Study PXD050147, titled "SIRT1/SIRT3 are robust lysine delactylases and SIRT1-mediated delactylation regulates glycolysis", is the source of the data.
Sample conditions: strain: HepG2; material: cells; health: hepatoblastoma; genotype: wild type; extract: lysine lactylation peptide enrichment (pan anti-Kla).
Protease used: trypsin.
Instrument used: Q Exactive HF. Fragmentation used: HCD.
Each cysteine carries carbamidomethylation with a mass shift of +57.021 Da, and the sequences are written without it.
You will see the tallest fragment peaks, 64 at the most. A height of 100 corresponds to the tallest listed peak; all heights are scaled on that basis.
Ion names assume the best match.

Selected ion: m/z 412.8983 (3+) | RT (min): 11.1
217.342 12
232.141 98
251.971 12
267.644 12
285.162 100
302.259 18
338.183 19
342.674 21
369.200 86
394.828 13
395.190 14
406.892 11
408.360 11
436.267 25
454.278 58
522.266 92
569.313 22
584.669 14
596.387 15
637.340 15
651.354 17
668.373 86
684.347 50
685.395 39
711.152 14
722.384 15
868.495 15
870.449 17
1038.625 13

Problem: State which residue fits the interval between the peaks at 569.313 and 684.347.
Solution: The gap is 115.034, which matches aspartate (D), residue mass 115.027.

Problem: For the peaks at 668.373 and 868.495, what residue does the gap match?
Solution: The gap equals 200.122 and corresponds to lysine (K) with lactylation, which has a residue mass of 200.116.

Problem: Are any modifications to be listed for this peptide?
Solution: Yes, list lactylation on K7.

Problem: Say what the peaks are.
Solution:
232.141 → y2
369.200 → y3
569.313 → y4
285.162 → y4++
684.347 → y5
342.674 → y5++
870.449 → y7
454.278 → b4
668.373 → b6
868.495 → b7
436.267 → b4-H2O
651.354 → b6-NH3
406.892 → precursor-H2O+++
338.183 → int K[Lactyl]H

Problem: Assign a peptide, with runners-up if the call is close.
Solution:
* RPLSVDK[Lactyl]HGR - 90%

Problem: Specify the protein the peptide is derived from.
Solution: CREB-regulated transcription coactivator 1 (CRTC1, Q6UUV9), residues 117 to 126.